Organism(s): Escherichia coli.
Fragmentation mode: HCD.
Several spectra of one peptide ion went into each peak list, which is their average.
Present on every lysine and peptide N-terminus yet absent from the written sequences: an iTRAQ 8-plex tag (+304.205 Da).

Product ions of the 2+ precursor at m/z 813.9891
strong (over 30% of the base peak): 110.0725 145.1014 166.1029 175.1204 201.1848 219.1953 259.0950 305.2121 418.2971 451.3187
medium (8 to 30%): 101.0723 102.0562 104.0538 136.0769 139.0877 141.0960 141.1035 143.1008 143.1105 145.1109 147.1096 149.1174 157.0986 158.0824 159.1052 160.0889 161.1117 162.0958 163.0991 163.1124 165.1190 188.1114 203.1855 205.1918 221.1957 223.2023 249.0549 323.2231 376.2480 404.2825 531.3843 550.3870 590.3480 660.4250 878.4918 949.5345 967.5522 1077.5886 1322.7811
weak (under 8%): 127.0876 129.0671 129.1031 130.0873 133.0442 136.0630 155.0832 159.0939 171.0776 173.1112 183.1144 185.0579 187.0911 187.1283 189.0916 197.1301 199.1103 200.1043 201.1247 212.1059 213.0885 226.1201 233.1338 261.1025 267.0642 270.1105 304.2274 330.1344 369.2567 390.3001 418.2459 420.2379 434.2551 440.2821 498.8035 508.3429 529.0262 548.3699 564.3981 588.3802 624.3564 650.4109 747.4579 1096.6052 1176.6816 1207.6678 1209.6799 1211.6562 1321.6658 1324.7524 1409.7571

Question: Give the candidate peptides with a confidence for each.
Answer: ILESMAQVK, 0.99

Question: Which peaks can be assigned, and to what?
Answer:
451.3187  y1
550.3870  y2
967.5522  y6
1096.6052  y7
1209.6799  y8
418.2971  b1
531.3843  b2
660.4250  b3
747.4579  b4
878.4918  b5
949.5345  b6
1077.5886  b7
390.3001  a1
101.0723  Q immonium
102.0562  E immonium
104.0538  M immonium
305.2121  intact tag

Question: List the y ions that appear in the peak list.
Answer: y1, y2, y6, y7 and y8.

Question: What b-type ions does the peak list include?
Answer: b1, b2, b3, b4, b5, b6 and b7.